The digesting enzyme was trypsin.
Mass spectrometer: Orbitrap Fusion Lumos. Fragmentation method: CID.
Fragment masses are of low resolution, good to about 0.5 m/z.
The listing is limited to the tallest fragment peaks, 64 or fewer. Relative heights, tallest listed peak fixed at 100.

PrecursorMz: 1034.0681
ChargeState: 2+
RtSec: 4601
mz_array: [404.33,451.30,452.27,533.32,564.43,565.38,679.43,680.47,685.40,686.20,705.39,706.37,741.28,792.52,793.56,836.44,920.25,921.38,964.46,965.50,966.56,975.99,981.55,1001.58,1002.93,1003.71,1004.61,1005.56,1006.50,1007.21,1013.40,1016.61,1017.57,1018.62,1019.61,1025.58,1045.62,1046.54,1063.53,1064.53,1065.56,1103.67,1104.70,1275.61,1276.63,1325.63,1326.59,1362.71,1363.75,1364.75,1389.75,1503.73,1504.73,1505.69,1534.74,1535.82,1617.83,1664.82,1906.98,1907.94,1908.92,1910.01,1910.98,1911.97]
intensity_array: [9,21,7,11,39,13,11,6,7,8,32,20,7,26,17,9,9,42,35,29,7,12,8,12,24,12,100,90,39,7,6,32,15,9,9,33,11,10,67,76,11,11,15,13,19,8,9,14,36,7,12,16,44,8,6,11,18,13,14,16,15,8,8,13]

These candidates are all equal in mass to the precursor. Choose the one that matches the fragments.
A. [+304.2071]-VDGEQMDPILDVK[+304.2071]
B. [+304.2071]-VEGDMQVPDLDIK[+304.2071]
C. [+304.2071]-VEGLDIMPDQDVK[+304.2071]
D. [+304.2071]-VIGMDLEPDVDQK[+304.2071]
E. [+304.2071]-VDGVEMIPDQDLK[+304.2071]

B
Matches (b and y ions) = 6 for A, 16 for B, 7 for C, 6 for D and 6 for E.

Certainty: 99%
Peak labels:
* 451.30 = y1
* 564.43 = y2
* 679.43 = y3
* 792.52 = y4
* 1004.61 = y6
* 1103.67 = y7
* 1362.71 = y9
* 1534.74 = y11
* 404.33 = b1
* 533.32 = b2
* 705.39 = b4
* 836.44 = b5
* 964.46 = b6
* 1063.53 = b7
* 1275.61 = b9
* 1503.73 = b11
* 1045.62 = b7-H2O
* 452.27 = y1 isotope
* 565.38 = y2 isotope
* 680.47 = y3 isotope